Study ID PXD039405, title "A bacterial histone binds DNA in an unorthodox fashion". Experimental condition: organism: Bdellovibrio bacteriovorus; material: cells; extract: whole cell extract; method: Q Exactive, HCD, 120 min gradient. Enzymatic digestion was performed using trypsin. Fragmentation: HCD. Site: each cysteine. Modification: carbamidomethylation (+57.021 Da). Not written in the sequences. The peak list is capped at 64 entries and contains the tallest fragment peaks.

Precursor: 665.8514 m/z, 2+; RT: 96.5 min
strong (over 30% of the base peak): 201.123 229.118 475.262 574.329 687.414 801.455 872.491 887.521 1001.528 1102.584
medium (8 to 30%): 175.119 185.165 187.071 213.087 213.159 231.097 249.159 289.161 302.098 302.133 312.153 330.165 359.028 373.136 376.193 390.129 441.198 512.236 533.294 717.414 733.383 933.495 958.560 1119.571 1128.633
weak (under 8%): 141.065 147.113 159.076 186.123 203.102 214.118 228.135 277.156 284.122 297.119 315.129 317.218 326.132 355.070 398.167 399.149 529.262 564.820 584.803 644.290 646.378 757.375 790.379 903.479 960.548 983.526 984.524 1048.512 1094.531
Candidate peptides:
1. DLTEANIVVSGGR (prob. 99%)
PTMs: none | Formula: C55H95N17O21 | Precursor error: -0.4 ppm | Explained intensity: 65% | Backbone bonds with an ion: 10 of 12 | Neutral mass: 1329.688 Da | Stretches of unproven order: D1-L2
Explained peaks:
y6+	574.329
y9+	872.491
a2+	201.123
y8+	801.455
y5+	475.262
y10+	1001.528
y11+	1102.584
b2+	229.118
y7+	687.414
y4+	376.193
int TE	231.097
b3-H2O+	312.153
b4-H2O+	441.198
int IV-CO	185.165
b3+	330.165
y3+	289.161
b5-H2O+	512.236
int TE-H2O	213.087
y1+	175.119
int IV	213.159
int TEA	302.133
b7+	757.375
int EAN-H2O	297.119
int EAN	315.129
int NI	228.135
int TE-CO	203.102
b6+	644.290
int TEA-H2O	284.122
y10-H2O+	983.526